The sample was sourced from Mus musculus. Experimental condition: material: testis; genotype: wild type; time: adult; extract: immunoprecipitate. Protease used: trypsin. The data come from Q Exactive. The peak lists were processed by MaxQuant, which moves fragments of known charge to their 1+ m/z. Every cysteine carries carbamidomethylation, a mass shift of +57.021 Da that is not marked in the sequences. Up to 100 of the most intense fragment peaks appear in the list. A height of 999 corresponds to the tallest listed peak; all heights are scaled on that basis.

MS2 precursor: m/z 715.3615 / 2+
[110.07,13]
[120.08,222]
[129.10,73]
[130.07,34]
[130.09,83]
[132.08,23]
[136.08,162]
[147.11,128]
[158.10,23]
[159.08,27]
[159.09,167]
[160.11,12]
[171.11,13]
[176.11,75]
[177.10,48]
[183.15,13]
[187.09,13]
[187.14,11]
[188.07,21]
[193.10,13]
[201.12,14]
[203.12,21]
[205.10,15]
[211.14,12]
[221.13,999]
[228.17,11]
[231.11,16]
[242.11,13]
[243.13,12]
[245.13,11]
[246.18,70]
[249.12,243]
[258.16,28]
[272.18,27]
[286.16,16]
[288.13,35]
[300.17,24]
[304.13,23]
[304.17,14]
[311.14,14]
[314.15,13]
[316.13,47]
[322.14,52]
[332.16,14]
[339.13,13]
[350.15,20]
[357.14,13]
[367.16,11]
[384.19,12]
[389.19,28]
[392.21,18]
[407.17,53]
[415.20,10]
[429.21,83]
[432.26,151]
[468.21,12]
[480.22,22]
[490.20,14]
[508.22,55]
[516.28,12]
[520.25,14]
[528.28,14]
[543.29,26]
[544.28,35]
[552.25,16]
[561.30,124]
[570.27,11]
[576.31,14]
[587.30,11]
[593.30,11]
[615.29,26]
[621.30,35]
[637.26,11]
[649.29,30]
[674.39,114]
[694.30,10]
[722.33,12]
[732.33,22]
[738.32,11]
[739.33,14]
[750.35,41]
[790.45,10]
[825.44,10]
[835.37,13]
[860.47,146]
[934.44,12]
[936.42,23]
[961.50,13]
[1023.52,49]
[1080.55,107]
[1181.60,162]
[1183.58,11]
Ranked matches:
#1 TFTGYWIEWVK [very strong]
Modifications: none; Share of listed intensity explained: 81%; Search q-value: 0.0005; Precursor neutral mass: 1428.708 Da; Specificity: one end was not made by the enzyme
Fragment matches: 221.13 a2; 249.12 b2; 120.08 F immonium; 159.09 W immonium; 1181.60 y9; 136.08 Y immonium; 432.26 y3; 860.47 y6; 147.11 y1; 561.30 y4; 674.39 y5; 1080.55 y8; 429.21 WIE internal; 130.09 y1-NH3; 129.10 y1-H2O; 246.18 y2; 508.22 TGYW internal; 407.17 GYW internal; 322.14 TGY internal; 1023.52 y7; 316.13 EW internal; 544.28 y4-NH3; 288.13 EW-CO internal; 258.16 WV-CO internal; 389.19 b4-H2O; 159.08 TG internal; 272.18 WI-CO internal; 615.29 WIEW internal; 543.29 y4-H2O; 300.17 WI internal; 304.13 TGY-H2O internal; 350.15 YW internal; 552.25 b5-H2O; 231.11 b2-H2O; 286.16 WV internal; 520.25 GYWI internal; 332.16 b3-H2O; 528.28 IEWV internal; 243.13 IE internal; 228.17 y2-H2O; 738.32 b6-H2O; 415.20 EWV internal